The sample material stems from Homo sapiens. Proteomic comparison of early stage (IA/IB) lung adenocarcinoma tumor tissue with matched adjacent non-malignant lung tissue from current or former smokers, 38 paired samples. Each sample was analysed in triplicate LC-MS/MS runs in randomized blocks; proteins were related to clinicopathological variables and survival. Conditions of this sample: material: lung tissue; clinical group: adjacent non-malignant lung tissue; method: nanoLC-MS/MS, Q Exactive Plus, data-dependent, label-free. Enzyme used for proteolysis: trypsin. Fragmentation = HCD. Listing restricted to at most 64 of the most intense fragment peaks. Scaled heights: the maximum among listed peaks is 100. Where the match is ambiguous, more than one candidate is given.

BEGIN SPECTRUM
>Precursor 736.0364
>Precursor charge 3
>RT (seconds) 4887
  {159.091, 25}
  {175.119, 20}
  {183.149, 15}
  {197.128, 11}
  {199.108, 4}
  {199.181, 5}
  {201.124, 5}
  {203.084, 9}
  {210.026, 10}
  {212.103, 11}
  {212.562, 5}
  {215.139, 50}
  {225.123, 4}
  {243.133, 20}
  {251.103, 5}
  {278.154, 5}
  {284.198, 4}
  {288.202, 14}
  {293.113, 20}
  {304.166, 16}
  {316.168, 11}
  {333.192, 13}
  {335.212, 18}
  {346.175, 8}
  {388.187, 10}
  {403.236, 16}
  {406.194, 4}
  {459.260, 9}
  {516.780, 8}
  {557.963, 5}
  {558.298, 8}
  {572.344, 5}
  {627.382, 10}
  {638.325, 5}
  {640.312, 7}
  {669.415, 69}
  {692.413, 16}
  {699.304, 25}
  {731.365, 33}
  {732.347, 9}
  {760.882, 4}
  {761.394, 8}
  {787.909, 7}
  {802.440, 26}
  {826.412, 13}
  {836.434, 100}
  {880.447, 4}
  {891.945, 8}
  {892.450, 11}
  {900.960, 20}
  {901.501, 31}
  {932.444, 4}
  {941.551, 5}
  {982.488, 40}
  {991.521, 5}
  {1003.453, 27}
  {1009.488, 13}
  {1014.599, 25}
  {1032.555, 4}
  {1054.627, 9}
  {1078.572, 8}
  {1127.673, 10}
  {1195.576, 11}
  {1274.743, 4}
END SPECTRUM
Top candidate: ELYEPIWQN[Deamidated]FTDPQLRR
Reliability: 0.75
Other contenders: ELYEPIWQ[Deamidated]NFTDPQLRR, 0.20
The peaks do not settle the modification site.
Source protein: Angiotensin-converting enzyme (ACE, P12821) | Protein's organism: Homo sapiens
Ions assigned, taking the likeliest candidate: 836.434 y13++; 669.415 y5; 215.139 a2; 982.488 y15++; 731.365 y11++; 159.091 imm. W; 293.113 int(YE); 900.960 y14++; 175.119 y1; 243.133 b2; 335.212 y5++; 892.450 y14-NH3++; 388.187 b3-H2O; 516.780 y8++; 891.945 y14-H2O++; 640.312 int(PIWQN[Deamidated]); 787.909 y12++; 638.325 y10++; 1032.555 y8; 225.123 b2-H2O; 406.194 b3